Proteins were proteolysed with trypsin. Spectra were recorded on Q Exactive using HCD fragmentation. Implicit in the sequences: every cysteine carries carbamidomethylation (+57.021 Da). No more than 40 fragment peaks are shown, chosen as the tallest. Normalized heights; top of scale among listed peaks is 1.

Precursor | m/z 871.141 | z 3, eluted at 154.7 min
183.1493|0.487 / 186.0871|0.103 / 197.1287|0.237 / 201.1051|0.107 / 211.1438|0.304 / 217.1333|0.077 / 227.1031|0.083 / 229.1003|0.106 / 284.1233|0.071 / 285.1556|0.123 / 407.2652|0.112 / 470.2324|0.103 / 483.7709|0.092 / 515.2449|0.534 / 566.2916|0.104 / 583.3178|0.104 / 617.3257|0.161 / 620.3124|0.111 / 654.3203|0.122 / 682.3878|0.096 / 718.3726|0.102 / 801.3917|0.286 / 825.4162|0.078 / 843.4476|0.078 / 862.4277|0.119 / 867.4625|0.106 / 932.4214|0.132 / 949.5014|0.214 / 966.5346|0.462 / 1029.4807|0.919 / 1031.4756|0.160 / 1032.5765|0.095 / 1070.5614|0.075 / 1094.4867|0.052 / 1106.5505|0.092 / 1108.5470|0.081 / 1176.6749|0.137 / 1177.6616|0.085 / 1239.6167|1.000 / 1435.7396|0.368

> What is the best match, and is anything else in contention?
ANVGQIGINVPIPVPLPMFSFTGSR
Confidence: near certain
Other contenders: none in contention

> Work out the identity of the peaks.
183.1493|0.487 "int. PI-CO" / 186.0871|0.103 "b2" / 197.1287|0.237 "int. VP" / 201.1051|0.107 "int. PM-CO" / 211.1438|0.304 "int. PI" / 217.1333|0.077 "n/a" / 227.1031|0.083 "n/a" / 229.1003|0.106 "int. PM" / 284.1233|0.071 "n/a" / 285.1556|0.123 "b3" / 407.2652|0.112 "int. VPIP" / 470.2324|0.103 "b5" / 483.7709|0.092 "n/a" / 515.2449|0.534 "y9 2+" / 566.2916|0.104 "b6-NH3" / 583.3178|0.104 "b6" / 617.3257|0.161 "n/a" / 620.3124|0.111 "y11 2+" / 654.3203|0.122 "y6" / 682.3878|0.096 "n/a" / 718.3726|0.102 "y13 2+" / 801.3917|0.286 "y7" / 825.4162|0.078 "n/a" / 843.4476|0.078 "n/a" / 862.4277|0.119 "n/a" / 867.4625|0.106 "b9" / 932.4214|0.132 "y8" / 949.5014|0.214 "b10-NH3" / 966.5346|0.462 "b10" / 1029.4807|0.919 "y9" / 1031.4756|0.160 "n/a" / 1032.5765|0.095 "n/a" / 1070.5614|0.075 "n/a" / 1094.4867|0.052 "n/a" / 1106.5505|0.092 "n/a" / 1108.5470|0.081 "n/a" / 1176.6749|0.137 "b12" / 1177.6616|0.085 "n/a" / 1239.6167|1.000 "y11" / 1435.7396|0.368 "y13"

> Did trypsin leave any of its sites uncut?
Zero.